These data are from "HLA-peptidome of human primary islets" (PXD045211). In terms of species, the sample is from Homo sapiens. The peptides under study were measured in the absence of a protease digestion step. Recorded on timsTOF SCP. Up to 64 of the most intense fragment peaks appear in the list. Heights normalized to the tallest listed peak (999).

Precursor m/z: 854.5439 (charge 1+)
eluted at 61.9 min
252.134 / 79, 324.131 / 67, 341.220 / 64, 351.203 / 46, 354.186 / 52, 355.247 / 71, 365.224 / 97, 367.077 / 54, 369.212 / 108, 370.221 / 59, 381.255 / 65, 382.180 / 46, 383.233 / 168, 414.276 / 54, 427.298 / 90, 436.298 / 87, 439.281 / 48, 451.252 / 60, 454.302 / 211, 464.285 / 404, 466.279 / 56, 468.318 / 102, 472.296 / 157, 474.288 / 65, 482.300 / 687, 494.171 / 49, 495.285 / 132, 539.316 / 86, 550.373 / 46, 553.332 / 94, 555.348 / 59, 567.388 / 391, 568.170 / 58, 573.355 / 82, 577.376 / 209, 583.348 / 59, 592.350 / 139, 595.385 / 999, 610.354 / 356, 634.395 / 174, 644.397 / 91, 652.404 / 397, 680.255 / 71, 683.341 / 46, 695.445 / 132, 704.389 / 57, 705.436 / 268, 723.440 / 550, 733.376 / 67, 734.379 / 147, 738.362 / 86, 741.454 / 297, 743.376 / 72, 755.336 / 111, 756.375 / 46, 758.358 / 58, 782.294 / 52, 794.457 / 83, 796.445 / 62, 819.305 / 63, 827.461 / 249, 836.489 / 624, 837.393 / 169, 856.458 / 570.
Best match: LPATVLGAL
How sure: 95%
Modified residues: none
Calculated monoisotopic mass: 853.5273 Da
Precursor error: +10.9 ppm
Share of listed intensity explained: 54%
Cleavages seen: 8 of 8
Taxon: Homo sapiens
Order not shown by the fragments: none
Ions assigned:
573.36  y6
644.40  y7
741.45  y8
383.23  b4
482.30  b5
595.39  b6
652.40  b7
723.44  b8
555.35  y6-H2O
365.22  b4-H2O
464.29  b5-H2O
577.38  b6-H2O
634.40  b7-H2O
705.44  b8-H2O
454.30  a5
567.39  a6
695.45  a8
341.22  VLGA internal
369.21  PATV internal
539.32  PATVLG internal
370.22  PATV internal iso1